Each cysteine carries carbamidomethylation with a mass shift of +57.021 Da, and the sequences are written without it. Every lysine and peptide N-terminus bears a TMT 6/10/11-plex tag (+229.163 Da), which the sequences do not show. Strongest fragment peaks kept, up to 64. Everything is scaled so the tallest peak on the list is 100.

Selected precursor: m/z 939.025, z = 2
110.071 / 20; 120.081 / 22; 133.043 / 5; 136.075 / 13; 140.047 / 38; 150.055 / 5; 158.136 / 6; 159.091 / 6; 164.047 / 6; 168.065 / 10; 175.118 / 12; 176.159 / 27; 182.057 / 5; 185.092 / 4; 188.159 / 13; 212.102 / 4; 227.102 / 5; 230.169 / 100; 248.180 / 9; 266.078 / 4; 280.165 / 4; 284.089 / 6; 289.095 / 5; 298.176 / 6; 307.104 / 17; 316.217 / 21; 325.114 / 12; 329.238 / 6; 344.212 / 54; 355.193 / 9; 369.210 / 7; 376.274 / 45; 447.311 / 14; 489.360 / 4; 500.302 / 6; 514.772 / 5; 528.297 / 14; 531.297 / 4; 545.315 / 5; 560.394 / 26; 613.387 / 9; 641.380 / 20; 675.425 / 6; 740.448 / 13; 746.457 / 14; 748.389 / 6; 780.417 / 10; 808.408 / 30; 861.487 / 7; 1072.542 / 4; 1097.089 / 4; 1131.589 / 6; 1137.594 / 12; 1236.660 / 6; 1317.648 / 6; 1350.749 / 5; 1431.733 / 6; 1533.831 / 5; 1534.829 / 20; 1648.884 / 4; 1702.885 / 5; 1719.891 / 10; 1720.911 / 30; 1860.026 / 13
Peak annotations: Imm-F (120.081); tag ion (230.169); int. PSL-H2O (280.165); int. PSL (298.176); a1 (316.217); b1 (344.212); y1 (376.274); y2 (447.311); a3 (500.302); b3 (528.297); y3 (560.394); a4 (613.387); b4 (641.380); y4 (675.425); b5 (740.448); y5 (746.457); y6 (861.487); b8 (1131.589); y8 (1137.594); y9 (1236.660); b10 (1317.648); y12 (1533.831)
Peptide matches: {"NPSLVFEDADLAK": 0.99}
PTMs: only the fixed ones | Calculated monoisotopic mass: 1876.0348 Da | Matched intensity: 50% | Bonds covered: 10 of 12 | Source protein: Aldehyde dehydrogenase domain-containing protein (NEMVEDRAFT_v1g89632, A7RQD4) | Position in protein: 257-269

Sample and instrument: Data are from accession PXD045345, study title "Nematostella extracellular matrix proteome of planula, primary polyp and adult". Source organism: Nematostella vectensis. Proteins were cut into peptides with trypsin. For these measurements the instrument was Q Exactive.